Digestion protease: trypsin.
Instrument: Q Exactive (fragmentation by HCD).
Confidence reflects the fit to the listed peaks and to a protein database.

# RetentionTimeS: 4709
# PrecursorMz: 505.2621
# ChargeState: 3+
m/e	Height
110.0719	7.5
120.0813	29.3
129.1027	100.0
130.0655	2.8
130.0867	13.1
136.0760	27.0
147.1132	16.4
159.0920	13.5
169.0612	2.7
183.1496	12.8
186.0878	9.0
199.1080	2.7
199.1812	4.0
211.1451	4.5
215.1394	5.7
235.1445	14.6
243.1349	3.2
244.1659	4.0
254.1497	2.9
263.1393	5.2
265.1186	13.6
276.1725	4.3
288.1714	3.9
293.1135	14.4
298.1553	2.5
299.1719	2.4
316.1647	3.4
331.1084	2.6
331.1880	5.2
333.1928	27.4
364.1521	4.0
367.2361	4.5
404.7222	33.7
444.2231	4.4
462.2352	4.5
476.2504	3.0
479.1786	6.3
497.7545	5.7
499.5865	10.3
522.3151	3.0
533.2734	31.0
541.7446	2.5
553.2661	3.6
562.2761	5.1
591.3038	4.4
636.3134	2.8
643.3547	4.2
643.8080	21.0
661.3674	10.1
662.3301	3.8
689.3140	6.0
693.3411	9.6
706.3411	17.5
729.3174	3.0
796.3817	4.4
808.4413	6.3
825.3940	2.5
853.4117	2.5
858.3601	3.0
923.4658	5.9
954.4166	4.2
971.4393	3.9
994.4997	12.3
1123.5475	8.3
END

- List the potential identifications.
  1. KVYEADFKAEWK | 99%

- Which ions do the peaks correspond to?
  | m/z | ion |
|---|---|
| 120.0813 | imm F |
| 129.1027 | y1-H2O |
| 130.0867 | y1-NH3 |
| 136.0760 | imm Y |
| 147.1132 | y1 |
| 159.0920 | imm W |
| 211.1451 | b2-NH3 |
| 235.1445 | VY-CO internal |
| 263.1393 | VY internal |
| 265.1186 | YE-CO internal |
| 276.1725 | FK internal |
| 293.1135 | YE internal |
| 316.1647 | y2-NH3 |
| 331.1880 | y5^2 |
| 333.1928 | y2 |
| 364.1521 | YEA internal |
| 404.7222 | y6^2 |
| 444.2231 | y3-H2O |
| 462.2352 | y3 |
| 476.2504 | FKAE internal |
| 479.1786 | YEAD internal |
| 497.7545 | y8^2 |
| 499.5865 | prec-NH3^3 |
| 533.2734 | y4 |
| 553.2661 | y9-H2O^2 |
| 562.2761 | y9^2 |
| 643.3547 | y5-H2O |
| 643.8080 | y10^2 |
| 661.3674 | y5 |
| 689.3140 | b6-NH3 |
| 693.3411 | y11^2 |
| 706.3411 | b6 |
| 808.4413 | y6 |
| 853.4117 | b7 |
| 923.4658 | y7 |
| 994.4997 | y8 |
| 1123.5475 | y9 |

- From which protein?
  Transcription factor A, mitochondrial (Tfam, P40630), residues 96 to 107.

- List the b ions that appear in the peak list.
  b6 and b7.

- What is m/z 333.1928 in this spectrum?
  m/z 333.1928 is labelled y2, which refers to the last 2 residues (WK), charge 1+.

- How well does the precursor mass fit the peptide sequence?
  Using the theoretical m/z of 505.2610, one obtains an error of +2.1 ppm.